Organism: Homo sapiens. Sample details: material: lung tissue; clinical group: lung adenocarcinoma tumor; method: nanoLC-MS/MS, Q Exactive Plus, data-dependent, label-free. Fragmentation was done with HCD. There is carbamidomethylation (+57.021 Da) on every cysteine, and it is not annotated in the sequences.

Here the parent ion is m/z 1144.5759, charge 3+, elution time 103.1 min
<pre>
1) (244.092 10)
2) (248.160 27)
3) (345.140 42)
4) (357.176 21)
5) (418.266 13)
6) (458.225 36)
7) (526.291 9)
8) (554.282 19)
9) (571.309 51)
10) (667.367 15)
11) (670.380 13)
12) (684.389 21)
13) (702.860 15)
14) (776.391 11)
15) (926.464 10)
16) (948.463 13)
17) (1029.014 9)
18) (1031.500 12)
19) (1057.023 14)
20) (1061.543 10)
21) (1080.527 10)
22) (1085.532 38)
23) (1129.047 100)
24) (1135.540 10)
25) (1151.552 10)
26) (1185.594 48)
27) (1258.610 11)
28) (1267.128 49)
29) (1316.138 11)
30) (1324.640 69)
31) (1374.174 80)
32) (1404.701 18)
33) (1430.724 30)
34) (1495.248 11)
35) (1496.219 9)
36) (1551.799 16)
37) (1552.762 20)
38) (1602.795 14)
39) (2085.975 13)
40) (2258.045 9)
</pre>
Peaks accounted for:
ion	m/z
y2	248.160
y4	418.266
y10	1151.552
y12	1404.701
y12^2	702.860
y13	1551.799
y13^2	776.391
y16^2	926.464
y19^2	1057.023
y20^2	1085.532
y21^2	1129.047
y22^2	1185.594
y23^2	1267.128
y24^2	1324.640
y25^2	1374.174
y26^2	1430.724
y27^2	1495.248
y29^2	1602.795
b5	571.309
b6	684.389
b9	1061.543
y23-17^2	1258.610
y24-17^2	1316.138
b5-17	554.282
b6-17	667.367
internal NE	244.092
internal TNE	345.140
internal NEI	357.176
internal ITNE	458.225
Proposed peptide: LITNEIVDYISGGGFSNVFPRPSYQEEAVTK selected as M+1 (90%)
Chemical formula: C155H236N38O50; Share of listed intensity explained: 86%; Bond coverage: 16 of 30; Protein match: Tripeptidyl-peptidase 1 (TPP1, O14773); Position in protein: 398-428; Protein's organism: Homo sapiens; Precursor neutral mass: 3430.706 Da (M+1 peak); Residues whose order the peaks leave open: T3-N4, G13-F15, S16-V18, P20-R21, P22-E27, A28-V29, T30-K31